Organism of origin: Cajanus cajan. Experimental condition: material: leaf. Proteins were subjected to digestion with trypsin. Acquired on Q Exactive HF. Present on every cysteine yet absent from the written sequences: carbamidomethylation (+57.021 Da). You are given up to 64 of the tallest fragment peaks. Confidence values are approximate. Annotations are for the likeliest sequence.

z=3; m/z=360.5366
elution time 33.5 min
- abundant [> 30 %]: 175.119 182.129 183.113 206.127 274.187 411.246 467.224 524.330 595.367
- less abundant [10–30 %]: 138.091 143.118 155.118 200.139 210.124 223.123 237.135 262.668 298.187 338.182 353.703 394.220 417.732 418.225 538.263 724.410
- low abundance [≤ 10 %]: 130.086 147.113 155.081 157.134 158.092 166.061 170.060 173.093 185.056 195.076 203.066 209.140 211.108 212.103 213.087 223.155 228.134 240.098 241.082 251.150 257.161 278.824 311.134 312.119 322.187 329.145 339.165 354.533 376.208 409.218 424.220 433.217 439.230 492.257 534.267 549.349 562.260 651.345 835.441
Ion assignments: 175.12 [y1 +R], 274.19 [y2 +V], 411.25 [y3 +H], 206.13 [y3^2+], 524.33 [y4 +L], 262.67 [y4^2+], 595.37 [y5 +A], 298.19 [y5^2+], 724.41 [y6 +E], 228.13 [b2 +QV], 158.09 [y1-NH3], 257.16 [y2-NH3], 394.22 [y3-NH3], 353.70 [y6-H2O^2+], 835.44 [y7-NH3], 417.73 [y7-H2O^2+], 418.23 [y7-NH3^2+], 210.12 [b2-H2O], 211.11 [b2-NH3], 338.18 [b3-H2O], 339.17 [b3-NH3], 467.22 [b4-H2O], 538.26 [b5-H2O], 651.35 [b6-H2O], 200.14 [a2], 354.53 [parent-H2O^3+], 209.14 [internal HV-CO], 223.16 [internal LH-CO], 237.14 [internal HV], 251.15 [internal LH], 311.13 [internal QEA-H2O], 322.19 [internal ALH], 329.15 [internal QEA]
Best candidate: QVQEALHVR
Conf.: 0.99
Close rivals: nothing close
PTMs: none
Precursor error: -0.3 ppm
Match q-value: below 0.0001
Protein match: Serine carboxypeptidase-like 18 (KK1_030535, A0A151RYX5)
Position in protein: 351-359
Protein's organism: Cajanus cajan
Measured neutral mass: 1078.588 Da
Residues whose order the peaks leave open: Q1-V2